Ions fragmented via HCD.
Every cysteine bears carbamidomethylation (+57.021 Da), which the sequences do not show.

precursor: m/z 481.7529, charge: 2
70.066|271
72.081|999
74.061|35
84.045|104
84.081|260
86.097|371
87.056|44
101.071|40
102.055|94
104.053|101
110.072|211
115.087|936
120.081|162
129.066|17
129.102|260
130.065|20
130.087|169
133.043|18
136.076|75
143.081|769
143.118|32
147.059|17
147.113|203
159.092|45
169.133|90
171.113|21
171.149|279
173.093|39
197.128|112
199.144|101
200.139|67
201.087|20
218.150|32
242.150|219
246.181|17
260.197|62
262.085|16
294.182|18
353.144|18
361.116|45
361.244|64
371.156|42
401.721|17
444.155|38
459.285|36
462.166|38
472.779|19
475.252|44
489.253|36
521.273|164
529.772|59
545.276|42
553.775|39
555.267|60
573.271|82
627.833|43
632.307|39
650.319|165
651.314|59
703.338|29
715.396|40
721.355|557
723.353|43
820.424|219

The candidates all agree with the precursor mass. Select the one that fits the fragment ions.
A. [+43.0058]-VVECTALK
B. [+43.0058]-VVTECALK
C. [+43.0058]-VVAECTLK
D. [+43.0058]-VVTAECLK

The answer is C. Matched b and y ions stand at 6 for A, 6 for B, 9 for C and 6 for D.

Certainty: high
Peak annotations: 72.081: imm V, 74.061: imm T, 84.045: imm E-H2O, 84.081: imm K-NH3, 86.097: imm L/I, 102.055: imm E, 115.087: a1, 129.102: y1-H2O, 130.087: y1-NH3, 133.043: imm C(cam), 143.081: b1, 143.118: internal VA-CO, 147.113: y1, 171.113: internal VA, 173.093: internal AE-CO, 201.087: internal AE, 242.150: b2, 260.197: y2, 262.085: internal CT, 361.116: internal AEC, 361.244: y3, 462.166: internal AECT, 521.273: y4, 632.307: y5-H2O, 650.319: y5, 703.338: y6-H2O, 721.355: y6, 820.424: y7